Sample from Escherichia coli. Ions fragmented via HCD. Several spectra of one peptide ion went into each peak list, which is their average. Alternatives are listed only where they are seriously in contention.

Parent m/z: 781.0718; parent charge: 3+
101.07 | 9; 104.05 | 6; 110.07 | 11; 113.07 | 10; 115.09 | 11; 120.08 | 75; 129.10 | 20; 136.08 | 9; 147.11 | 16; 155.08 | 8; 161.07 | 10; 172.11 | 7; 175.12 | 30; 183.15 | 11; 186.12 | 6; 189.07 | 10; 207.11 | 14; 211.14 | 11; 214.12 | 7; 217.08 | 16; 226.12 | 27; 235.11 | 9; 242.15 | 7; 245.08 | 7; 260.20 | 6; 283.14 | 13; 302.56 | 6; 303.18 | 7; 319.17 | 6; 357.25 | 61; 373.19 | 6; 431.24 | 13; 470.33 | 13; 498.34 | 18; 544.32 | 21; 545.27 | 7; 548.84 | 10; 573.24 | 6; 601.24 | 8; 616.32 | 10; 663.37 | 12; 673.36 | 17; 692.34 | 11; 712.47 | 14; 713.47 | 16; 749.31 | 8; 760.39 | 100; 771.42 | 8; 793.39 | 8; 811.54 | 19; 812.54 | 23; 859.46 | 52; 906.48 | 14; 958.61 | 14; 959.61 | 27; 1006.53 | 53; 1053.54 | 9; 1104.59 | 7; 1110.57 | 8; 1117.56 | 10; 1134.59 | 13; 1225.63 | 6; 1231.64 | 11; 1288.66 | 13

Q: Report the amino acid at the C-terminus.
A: R, that is, arginine.

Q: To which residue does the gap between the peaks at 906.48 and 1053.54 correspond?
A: Gap 147.06: phenylalanine (F), residue mass 147.07.

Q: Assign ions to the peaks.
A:
| m/z | ion |
|---|---|
| 760.39 | y6 |
| 120.08 | F immonium |
| 1006.53 | y8 |
| 859.46 | y7 |
| 175.12 | y1 |
| 226.12 | int PQ |
| 544.32 | y4 |
| 129.10 | a2 |
| 673.36 | y5 |
| 217.08 | int SE |
| 906.48 | b8 |
| 1288.66 | y11 |
| 431.24 | y3 |
| 1134.59 | y9 |
| 283.14 | int GPQ |
| 1231.64 | y10 |
| 692.34 | b6 |
| 1117.56 | y9-NH3 |
| 616.32 | y10^2 |
| 1053.54 | b9 |
| 101.07 | Q immonium |
| 1110.57 | b10 |
| 793.39 | b7 |
| 155.08 | int GP |
| 303.18 | y2 |
| 545.27 | b5 |
| 242.15 | int LQ |
| 104.05 | M immonium |
| 186.12 | int GK |
| 373.19 | int PQF |

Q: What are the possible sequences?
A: {"VGKEMFTLFGPQFVSELQQR": "99%"}